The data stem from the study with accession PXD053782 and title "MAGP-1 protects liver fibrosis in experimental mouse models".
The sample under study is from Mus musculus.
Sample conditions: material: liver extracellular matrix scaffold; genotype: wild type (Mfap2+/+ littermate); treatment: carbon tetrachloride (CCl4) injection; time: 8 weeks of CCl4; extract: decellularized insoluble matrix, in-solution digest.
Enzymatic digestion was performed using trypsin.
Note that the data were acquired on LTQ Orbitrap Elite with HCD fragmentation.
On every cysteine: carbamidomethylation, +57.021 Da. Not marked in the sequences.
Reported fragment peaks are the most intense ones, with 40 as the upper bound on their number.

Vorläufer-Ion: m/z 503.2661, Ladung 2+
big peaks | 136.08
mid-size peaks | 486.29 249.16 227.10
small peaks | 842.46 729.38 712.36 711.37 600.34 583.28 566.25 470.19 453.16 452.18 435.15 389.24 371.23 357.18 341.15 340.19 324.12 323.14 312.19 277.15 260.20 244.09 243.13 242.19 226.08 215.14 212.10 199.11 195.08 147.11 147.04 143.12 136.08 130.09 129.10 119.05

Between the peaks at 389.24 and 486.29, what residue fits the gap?
Difference 97.05, in line with proline (P) (residue mass 97.05).

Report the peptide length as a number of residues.
Residue count: 8.

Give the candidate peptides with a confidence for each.
YLENPEIK (prob. 99%)

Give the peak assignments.
y1 147.11
y2 260.20
y3 389.24
y4 486.29
y5 600.34
y6 729.38
y7 842.46
b2 277.15
y1-H2O 129.10
y1-NH3 130.09
y2-H2O 242.19
y3-H2O 371.23
y6-H2O 711.37
a2 249.16
PE-CO internal 199.11
NP internal 212.10
LE-CO internal 215.14
EN-H2O internal 226.08
PE internal 227.10
LE internal 243.13
EN internal 244.09
ENP-H2O internal 323.14
PEI internal 340.19
ENP internal 341.15
LEN internal 357.18
ENPE internal 470.19
imm(Y) 136.08

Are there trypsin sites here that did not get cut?
It has none.

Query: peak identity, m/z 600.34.
The peak at m/z 600.34 is the ion y5, which here means the last 5 residues (NPEIK), charge 1+.

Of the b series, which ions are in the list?
b2.